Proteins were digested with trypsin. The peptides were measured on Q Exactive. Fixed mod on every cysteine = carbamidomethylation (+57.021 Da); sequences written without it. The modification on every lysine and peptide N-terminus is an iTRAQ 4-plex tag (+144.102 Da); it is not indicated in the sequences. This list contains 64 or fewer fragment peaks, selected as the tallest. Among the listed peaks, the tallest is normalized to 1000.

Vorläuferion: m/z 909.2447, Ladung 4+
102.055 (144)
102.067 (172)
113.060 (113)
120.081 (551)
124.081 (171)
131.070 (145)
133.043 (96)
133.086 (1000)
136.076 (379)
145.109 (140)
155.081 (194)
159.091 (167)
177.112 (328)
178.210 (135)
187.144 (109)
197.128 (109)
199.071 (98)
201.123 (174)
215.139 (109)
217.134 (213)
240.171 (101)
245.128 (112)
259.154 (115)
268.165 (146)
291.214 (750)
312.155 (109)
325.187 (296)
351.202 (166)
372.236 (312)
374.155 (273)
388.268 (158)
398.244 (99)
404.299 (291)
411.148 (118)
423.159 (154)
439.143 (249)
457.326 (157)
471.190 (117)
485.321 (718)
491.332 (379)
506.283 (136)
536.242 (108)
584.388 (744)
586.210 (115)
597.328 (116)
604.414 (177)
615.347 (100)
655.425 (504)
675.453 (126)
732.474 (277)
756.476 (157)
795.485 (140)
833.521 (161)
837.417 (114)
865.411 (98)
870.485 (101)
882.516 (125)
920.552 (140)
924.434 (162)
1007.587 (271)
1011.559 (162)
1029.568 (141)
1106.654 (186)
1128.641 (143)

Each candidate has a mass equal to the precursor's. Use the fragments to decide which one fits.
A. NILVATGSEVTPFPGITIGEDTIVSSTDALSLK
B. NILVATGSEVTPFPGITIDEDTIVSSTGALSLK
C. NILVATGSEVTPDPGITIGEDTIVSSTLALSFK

Choose B, NILVATGSEVTPFPGITIDEDTIVSSTGALSLK. Matched ions (b and y): 13 for A, 18 for B and 9 for C.

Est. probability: 99%
Labelled peaks: imm E (102.055), imm F (120.081), intact tag (145.109), PG internal (155.081), IT-CO internal (187.144), IT-H2O internal (197.128), VT internal (201.123), IT internal (215.139), PF-CO internal (217.134), PF internal (245.128), b1 (259.154), PGI internal (268.165), y1 (291.214), b2 (372.236), y2 (404.299), a3 (457.326), b3 (485.321), y3 (491.332), b4 (584.388), PGITID internal (597.328), y4 (604.414), b5 (655.425), y5 (675.453), y6 (732.474), b6 (756.476), b7-H2O (795.485), y7 (833.521), b8-H2O (882.516), y8 (920.552), y9 (1007.587), b9-H2O (1011.559), b9 (1029.568), y10 (1106.654), b10 (1128.641)